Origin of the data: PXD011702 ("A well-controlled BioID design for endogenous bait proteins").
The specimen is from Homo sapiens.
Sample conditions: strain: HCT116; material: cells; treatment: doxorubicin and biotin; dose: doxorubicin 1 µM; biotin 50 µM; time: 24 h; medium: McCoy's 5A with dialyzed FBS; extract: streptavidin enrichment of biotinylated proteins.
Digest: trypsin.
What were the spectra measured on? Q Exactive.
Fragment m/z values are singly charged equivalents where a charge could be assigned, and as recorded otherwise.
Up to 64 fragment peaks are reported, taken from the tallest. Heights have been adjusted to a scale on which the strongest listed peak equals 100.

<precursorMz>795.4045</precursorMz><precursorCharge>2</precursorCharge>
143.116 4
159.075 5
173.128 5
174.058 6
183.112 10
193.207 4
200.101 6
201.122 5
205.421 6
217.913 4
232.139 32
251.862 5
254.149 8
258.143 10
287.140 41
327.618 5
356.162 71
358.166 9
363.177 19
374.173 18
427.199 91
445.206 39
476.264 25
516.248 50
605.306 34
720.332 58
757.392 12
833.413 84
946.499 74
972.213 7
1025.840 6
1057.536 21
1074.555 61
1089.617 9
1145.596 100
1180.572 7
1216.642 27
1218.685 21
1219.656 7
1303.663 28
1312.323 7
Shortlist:
  [Acetyl]-MISAAQLLDELMGR	almost certain, 99%
Formula: C67H116N18O22S2
Monoisotopic mass: 1588.7953 Da
Precursor error: -0.5 ppm
Explained intensity: 89%
Cleavages seen: 12 of 13
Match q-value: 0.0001
Species: Homo sapiens
Precursor neutral mass: 1588.794 Da
Residues whose order the peaks leave open: G13-R14
Fragment ions: 159.075 -> int SA, 173.128 -> int IS-CO, 174.058 -> b1+, 183.112 -> int IS-H2O, 200.101 -> int AQ, 201.122 -> int IS, 232.139 -> y2+, 287.140 -> b2+, 356.162 -> b3-H2O+, 363.177 -> y3+, 374.173 -> b3+, 427.199 -> b4-H2O+, 445.206 -> b4+, 476.264 -> y4+, 516.248 -> b5+, 605.306 -> y5+, 720.332 -> y6+, 757.392 -> b7+, 833.413 -> y7+, 946.499 -> y8+, 1057.536 -> y9-NH3+, 1074.555 -> y9+, 1145.596 -> y10+, 1216.642 -> y11+, 1303.663 -> y12+